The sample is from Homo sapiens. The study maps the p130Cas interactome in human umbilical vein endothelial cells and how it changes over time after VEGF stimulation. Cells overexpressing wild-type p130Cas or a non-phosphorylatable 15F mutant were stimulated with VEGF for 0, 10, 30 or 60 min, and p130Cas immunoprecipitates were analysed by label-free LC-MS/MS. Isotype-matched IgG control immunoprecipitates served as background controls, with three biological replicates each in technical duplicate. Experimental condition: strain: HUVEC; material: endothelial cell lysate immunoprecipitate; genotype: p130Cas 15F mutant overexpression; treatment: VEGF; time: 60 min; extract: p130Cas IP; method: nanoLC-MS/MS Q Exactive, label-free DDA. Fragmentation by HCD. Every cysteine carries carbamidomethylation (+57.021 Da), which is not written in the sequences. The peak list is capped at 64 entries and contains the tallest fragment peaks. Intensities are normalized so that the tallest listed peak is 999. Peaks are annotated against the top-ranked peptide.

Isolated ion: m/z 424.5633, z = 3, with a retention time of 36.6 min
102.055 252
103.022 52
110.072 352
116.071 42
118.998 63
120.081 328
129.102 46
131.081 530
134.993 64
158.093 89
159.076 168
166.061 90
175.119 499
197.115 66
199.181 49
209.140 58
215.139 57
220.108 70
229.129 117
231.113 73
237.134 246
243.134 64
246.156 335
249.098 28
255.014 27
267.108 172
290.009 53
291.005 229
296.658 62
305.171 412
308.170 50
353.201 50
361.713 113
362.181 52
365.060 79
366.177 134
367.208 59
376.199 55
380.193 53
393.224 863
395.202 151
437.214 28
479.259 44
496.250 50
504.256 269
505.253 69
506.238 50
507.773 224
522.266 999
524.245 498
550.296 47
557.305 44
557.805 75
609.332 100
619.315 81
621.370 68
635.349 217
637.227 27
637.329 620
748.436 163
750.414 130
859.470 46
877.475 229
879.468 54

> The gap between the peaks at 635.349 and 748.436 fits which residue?
The gap is 113.087, which matches leucine or isoleucine (L/I), residue mass 113.084.

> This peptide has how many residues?
Residue count: 11.

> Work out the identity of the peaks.
175.119 y1, 246.156 y2, 393.224 y3, 197.115 y3^2, 522.266 y4, 635.349 y5, 748.436 y6, 877.475 y7, 507.773 y8^2, 557.305 y9^2, 159.076 b2, 395.202 b4, 524.245 b5, 637.329 b6, 750.414 b7, 158.093 y1-NH3, 229.129 y2-NH3, 376.199 y3-NH3, 504.256 y4-H2O, 859.470 y7-H2O, 506.238 b5-H2O, 619.315 b6-H2O, 131.081 a2, 367.208 a4, 496.250 a5, 609.332 a6, 209.140 int VH-CO, 215.139 int EL-CO, 237.134 int VH, 243.134 int EL, 249.098 int HE-H2O, 267.108 int HE, 308.170 int AVH, 362.181 int HEL-H2O, 366.177 int VHE, 380.193 int HEL, 437.214 int AVHE, 479.259 int VHEL, 102.055 E immonium, 110.072 H immonium, 120.081 F immonium

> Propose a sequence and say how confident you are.
SAVHELLEFAR, 99%

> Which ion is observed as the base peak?
Assignment for m/z 522.266: y4, i.e. the last 4 residues (EFAR), charge 1+.